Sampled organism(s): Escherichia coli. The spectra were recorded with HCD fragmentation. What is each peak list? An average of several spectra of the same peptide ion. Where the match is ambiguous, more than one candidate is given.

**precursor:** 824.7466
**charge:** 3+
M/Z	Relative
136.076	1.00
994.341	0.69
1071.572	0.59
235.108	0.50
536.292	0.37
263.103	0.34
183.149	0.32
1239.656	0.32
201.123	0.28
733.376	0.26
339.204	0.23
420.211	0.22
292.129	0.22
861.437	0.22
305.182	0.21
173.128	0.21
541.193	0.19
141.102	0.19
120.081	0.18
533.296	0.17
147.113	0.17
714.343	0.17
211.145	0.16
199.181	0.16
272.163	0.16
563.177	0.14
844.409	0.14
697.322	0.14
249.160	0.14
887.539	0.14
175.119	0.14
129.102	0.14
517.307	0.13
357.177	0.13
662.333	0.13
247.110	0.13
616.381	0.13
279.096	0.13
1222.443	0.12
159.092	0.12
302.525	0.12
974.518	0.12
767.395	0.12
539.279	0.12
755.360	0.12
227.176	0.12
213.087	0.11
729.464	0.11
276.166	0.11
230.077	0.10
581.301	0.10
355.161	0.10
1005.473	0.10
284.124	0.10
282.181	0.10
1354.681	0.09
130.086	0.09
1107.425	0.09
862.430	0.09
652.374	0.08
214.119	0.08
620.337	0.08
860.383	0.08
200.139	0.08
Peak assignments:
147.113 y1
305.182 y3
420.211 y4
533.296 y5
662.333 y6
733.376 y7
861.437 y8
974.518 y9
1071.572 y10
536.292 y10++
1239.656 y12
620.337 y12++
1354.681 y13
214.119 b2
714.343 b7
1005.473 b9
129.102 y1-H2O
130.086 y1-NH3
200.139 y2-H2O
201.123 y2-NH3
844.409 y8-NH3
697.322 b7-NH3
860.383 b8-NH3
183.149 internal-PL-CO
211.145 internal-PL
213.087 internal-DP
282.181 internal-APL
284.124 internal-DPA
292.129 internal-YQ
339.204 internal-PLQ
357.177 internal-QID
539.279 internal-PLQAE
652.374 internal-PLQAEL
136.076 Imm-Y
862.430 y8 isotope
Suggested sequence: VNQGDSLYQIDPAPLQAELN[+0.9840]SAK
Certainty: 99%
Mods: deamidation on N20 | Elemental formula: C107H170N28O39 | Explained intensity: 58% | Backbone bonds with an ion: 14 of 22 | Protein's organism: Escherichia coli